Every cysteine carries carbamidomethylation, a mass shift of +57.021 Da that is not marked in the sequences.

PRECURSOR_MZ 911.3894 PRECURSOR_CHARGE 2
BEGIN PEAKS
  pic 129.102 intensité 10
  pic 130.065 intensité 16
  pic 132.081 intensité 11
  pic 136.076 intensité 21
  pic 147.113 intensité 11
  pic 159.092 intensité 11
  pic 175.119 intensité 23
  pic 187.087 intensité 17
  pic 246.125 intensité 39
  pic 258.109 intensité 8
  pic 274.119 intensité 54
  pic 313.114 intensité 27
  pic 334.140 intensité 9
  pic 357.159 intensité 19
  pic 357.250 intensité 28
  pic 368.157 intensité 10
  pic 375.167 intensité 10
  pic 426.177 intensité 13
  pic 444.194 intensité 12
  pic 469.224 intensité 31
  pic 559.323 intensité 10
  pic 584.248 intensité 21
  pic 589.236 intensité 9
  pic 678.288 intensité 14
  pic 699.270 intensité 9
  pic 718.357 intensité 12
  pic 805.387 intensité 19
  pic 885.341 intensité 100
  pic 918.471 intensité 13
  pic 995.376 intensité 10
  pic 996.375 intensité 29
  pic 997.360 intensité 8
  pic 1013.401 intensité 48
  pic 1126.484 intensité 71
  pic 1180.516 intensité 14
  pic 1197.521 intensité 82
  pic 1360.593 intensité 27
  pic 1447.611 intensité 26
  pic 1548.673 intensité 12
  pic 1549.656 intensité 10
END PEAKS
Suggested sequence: SWTSYALQGEDDYMR, very high
Mods: none | Elemental formula: C79H112N20O28S | Error: -1.8 ppm | Backbone bonds with an ion: 11 of 14 | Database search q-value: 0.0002 | Protein: Cysteine peptidase C (CPC) (Tb06.3D8.230, D6XHE1) | Neutral mass: 1820.764 Da | Order not shown by the fragments: S1-W2, G9-E10, Y13-M14
Marked peaks:
- y1, 175.119
- y3, 469.224
- y4, 584.248
- y5, 699.270
- y7, 885.341
- y8, 1013.401
- y9, 1126.484
- y10, 1197.521
- y11, 1360.593
- y12, 1447.611
- y13, 1548.673
- b2, 274.119
- b3, 375.167
- y8-NH3, 996.375
- b3-H2O, 357.159
- b6-H2O, 678.288
- a2, 246.125
- imm(Y), 136.076
- imm(W), 159.092

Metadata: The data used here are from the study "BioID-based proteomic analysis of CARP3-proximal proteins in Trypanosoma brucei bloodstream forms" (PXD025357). Origin (species): Trypanosoma brucei. Experimental condition: material: cells; time: bloodstream form. For digestion, trypsin was used. Tandem mass spectra were obtained on Q Exactive. Note that fragments of known charge are reported as if singly charged.